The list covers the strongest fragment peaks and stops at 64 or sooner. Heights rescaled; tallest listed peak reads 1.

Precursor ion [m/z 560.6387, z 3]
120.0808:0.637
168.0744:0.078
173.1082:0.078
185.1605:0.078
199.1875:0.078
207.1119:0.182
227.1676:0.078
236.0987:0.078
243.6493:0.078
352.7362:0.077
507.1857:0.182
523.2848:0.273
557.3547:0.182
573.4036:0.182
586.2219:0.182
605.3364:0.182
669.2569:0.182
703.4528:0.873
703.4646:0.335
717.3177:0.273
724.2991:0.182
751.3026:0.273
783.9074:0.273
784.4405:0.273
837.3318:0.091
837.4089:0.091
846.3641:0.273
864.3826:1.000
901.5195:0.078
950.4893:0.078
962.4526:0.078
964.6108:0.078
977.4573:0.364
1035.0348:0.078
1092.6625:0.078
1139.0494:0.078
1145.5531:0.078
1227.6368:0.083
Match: LPFDDEFIPALFKK
Conf.: strong
Modified residues: none
Formula: C83H122N16O21
Calculated mass: 1678.8970 Da
Error: -1.6 ppm
Bond coverage: 6 of 13
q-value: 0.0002
Stretches of unproven order: P2-D5, P9-A10, L11-K14
Peak annotations:
| m/z | ion |
|---|---|
| 864.3826 | b7 |
| 703.4528 | y6 |
| 120.0808 | immonium F |
| 977.4573 | b8 |
| 717.3177 | b6 |
| 783.9074 | y13²⁺ |
| 846.3641 | b7-H2O |
| 1092.6625 | y9 |
| 1145.5531 | b10 |

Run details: Sample conditions: organism: Schwanniomyces etchellsii; strain: CECT 11406; material: yeast cells. The protease here was trypsin. Spectrometer: TripleTOF 6600+.